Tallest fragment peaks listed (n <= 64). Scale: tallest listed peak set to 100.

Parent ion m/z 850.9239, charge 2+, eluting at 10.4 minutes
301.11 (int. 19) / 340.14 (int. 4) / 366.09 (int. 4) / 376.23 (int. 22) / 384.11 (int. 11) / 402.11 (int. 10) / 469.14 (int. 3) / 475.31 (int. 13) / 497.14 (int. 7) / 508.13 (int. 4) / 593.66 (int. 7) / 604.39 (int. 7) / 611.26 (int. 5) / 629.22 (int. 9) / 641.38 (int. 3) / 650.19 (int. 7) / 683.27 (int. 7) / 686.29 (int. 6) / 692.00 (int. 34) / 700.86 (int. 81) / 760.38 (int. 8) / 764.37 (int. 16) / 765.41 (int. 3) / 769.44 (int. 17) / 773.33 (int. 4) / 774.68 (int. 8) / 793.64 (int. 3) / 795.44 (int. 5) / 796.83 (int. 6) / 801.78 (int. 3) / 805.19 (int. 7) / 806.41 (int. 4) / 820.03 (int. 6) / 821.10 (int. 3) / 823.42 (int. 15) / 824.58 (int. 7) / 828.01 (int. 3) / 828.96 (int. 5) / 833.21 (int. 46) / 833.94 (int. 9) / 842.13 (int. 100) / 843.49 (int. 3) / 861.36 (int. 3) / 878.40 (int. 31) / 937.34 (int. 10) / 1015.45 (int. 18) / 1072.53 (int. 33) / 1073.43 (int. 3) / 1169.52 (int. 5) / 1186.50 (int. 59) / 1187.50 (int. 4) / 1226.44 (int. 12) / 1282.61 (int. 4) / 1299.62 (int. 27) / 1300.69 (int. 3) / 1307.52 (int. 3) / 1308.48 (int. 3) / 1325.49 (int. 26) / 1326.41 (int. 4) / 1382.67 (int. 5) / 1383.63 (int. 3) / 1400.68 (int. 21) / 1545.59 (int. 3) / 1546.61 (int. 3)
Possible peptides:
* YHTINGHNC(cam)EVK(tmt) (high)
Mods: carbamidomethylation on C9 and a TMT 6/10/11-plex tag on K12; Theoretical neutral mass: 1699.8303 Da; Mass error: +1.7 ppm; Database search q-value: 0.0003; Protein match: Heterogeneous nuclear ribonucleoprotein A3 (HNRNPA3, P51991); Position in protein: 188-199; Precursor neutral mass: 1699.833 Da; Order not shown by the fragments: none
Ion assignments:
| m/z | ion |
|---|---|
| 301.11 | b(2) |
| 376.23 | y(1) |
| 384.11 | b(3)-H2O |
| 402.11 | b(3) |
| 475.31 | y(2) |
| 497.14 | b(4)-H2O |
| 508.13 | y(6)^2 |
| 593.66 | y(8)^2 |
| 604.39 | y(3) |
| 611.26 | b(5)-H2O |
| 629.22 | b(5) |
| 650.19 | y(9)^2 |
| 686.29 | b(6) |
| 692.00 | y(10)-H2O^2 |
| 700.86 | y(10)^2 |
| 760.38 | y(11)-H2O^2 |
| 764.37 | y(4) |
| 765.41 | y(4)+i |
| 769.44 | y(11)^2 |
| 823.42 | b(7) |
| 824.58 | b(7)+i |
| 842.13 | parent-H2O^2 |
| 861.36 | y(5)-NH3 |
| 878.40 | y(5) |
| 937.34 | b(8) |
| 1015.45 | y(6) |
| 1072.53 | y(7) |
| 1073.43 | y(7)+i |
| 1169.52 | y(8)-NH3 |
| 1186.50 | y(8) |
| 1187.50 | y(8)+i |
| 1226.44 | b(10) |
| 1282.61 | y(9)-NH3 |
| 1299.62 | y(9) |
| 1300.69 | y(9)+i |
| 1307.52 | b(11)-H2O |
| 1308.48 | b(11)-NH3 |
| 1325.49 | b(11) |
| 1326.41 | b(11)+i |
| 1382.67 | y(10)-H2O |
| 1400.68 | y(10) |

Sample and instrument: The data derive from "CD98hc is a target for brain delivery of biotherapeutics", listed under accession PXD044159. The material is from Homo sapiens. Cleaved with trypsin. Instrument and fragmentation method: Orbitrap Fusion, CID. Low-resolution MS/MS; allow 0.5 m/z on fragment masses.